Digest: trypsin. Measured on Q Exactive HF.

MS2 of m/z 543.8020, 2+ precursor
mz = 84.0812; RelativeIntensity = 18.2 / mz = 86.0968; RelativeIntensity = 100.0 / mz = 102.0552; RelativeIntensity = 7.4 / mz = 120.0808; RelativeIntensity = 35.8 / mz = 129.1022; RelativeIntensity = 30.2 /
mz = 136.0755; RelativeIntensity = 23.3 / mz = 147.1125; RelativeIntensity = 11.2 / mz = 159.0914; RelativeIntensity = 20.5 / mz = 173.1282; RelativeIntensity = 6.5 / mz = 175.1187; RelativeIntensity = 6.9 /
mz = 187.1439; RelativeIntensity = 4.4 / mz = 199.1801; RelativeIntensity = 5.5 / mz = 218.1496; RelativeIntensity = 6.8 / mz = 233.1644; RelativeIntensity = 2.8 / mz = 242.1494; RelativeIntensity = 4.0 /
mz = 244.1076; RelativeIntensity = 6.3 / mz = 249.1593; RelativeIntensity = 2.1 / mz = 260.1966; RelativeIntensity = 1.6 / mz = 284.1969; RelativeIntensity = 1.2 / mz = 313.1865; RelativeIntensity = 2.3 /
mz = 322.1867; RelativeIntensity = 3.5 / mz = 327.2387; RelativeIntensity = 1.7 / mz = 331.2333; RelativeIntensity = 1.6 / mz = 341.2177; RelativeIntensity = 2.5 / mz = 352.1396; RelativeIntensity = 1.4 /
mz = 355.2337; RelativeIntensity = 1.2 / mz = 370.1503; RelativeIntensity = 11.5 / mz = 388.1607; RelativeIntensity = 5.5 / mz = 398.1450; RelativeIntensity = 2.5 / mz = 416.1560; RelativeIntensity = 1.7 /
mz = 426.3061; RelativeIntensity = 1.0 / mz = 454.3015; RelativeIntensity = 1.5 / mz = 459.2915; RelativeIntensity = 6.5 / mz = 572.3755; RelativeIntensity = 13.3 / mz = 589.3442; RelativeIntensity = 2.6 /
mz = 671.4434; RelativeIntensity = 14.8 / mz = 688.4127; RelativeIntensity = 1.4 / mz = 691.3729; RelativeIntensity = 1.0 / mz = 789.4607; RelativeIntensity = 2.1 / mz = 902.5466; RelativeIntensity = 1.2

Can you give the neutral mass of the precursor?
1085.589 Da, i.e. (m/z − 1.00728) × 2.

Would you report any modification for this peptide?
No, none to report.

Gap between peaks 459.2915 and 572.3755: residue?
They sit 113.0840 apart, and that matches leucine or isoleucine (L/I) (residue mass 113.0841).

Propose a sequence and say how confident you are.
GDGWVLAGLAK [almost certain]

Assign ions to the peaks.
147.1125 (y1+), 218.1496 (y2+), 331.2333 (y3+), 459.2915 (y5+), 572.3755 (y6+), 671.4434 (y7+), 416.1560 (b4+), 129.1022 (y1-H2O+), 398.1450 (b4-H2O+), 388.1607 (a4+), 242.1494 (LAG internal), 244.1076 (GW internal), 284.1969 (VLA internal), 313.1865 (AGLA internal), 341.2177 (VLAG internal), 355.2337 (LAGL internal), 84.0812 (imm K-NH3), 86.0968 (imm L/I), 159.0914 (imm W)